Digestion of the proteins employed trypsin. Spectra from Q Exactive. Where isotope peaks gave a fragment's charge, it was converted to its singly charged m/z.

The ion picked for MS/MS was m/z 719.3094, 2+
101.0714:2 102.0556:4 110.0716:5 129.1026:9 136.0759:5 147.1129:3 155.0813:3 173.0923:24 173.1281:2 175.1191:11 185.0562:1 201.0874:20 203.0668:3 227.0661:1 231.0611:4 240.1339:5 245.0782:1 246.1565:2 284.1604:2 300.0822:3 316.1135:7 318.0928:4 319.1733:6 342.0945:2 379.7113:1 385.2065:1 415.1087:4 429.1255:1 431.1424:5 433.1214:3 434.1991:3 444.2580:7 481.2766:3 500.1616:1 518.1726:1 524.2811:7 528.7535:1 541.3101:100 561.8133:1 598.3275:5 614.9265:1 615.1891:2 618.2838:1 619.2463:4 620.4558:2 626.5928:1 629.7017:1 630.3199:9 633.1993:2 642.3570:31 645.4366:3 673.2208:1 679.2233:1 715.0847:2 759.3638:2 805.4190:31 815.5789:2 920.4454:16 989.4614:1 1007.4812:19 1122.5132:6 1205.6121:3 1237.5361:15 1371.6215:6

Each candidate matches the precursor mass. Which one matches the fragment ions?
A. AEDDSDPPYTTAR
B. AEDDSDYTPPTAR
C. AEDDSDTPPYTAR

Choose B, AEDDSDYTPPTAR. Counting the matched b and y ions gives 12 for A, 15 for B and 12 for C.

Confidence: confident
What each peak is: 175.12: y1 | 246.16: y2 | 444.26: y4 | 541.31: y5 | 642.36: y6 | 805.42: y7 | 920.45: y8 | 1007.48: y9 | 1122.51: y10 | 1237.54: y11 | 201.09: b2 | 316.11: b3 | 431.14: b4 | 518.17: b5 | 633.20: b6 | 524.28: y5-17 | 989.46: y9-18 | 500.16: b5-18 | 615.19: b6-18 | 173.09: a2 | 185.06: internal DS-18 | 203.07: internal DS | 227.07: internal ED-18 | 231.06: internal DD | 245.08: internal ED | 300.08: internal DDS-18 | 318.09: internal DDS | 433.12: internal DDSD | 102.06: imm. E | 136.08: imm. Y